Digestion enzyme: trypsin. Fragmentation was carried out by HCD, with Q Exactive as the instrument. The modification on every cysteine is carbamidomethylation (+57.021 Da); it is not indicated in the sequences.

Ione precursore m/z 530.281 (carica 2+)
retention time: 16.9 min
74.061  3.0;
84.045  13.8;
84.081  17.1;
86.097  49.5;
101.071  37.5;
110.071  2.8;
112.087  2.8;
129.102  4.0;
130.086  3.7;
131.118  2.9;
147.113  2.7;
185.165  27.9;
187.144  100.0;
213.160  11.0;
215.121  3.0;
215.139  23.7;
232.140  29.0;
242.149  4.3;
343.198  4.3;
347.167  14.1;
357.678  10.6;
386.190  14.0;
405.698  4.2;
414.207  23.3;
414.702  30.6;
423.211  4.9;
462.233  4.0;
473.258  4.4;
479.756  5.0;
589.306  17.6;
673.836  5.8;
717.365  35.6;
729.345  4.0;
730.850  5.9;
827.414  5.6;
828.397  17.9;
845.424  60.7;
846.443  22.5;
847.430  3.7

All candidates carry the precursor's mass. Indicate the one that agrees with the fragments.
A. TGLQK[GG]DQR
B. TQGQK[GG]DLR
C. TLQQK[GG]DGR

Answer: C (TLQQK[GG]DGR).

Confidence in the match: 0.99
Peaks accounted for: 232.14 [y2] | 347.17 [y3] | 589.31 [y4] | 717.37 [y5] | 845.42 [y6] | 423.21 [y6++] | 479.76 [y7++] | 215.14 [b2] | 343.20 [b3] | 827.41 [y6-H2O] | 828.40 [y6-NH3] | 414.21 [y6-H2O++] | 414.70 [y6-NH3++] | 74.06 [a1] | 187.14 [a2] | 242.15 [internal-LQ] | 84.05 [Imm-Q-NH3] | 86.10 [Imm-L/I] | 101.07 [Imm-Q] | 112.09 [Imm-R-NH3]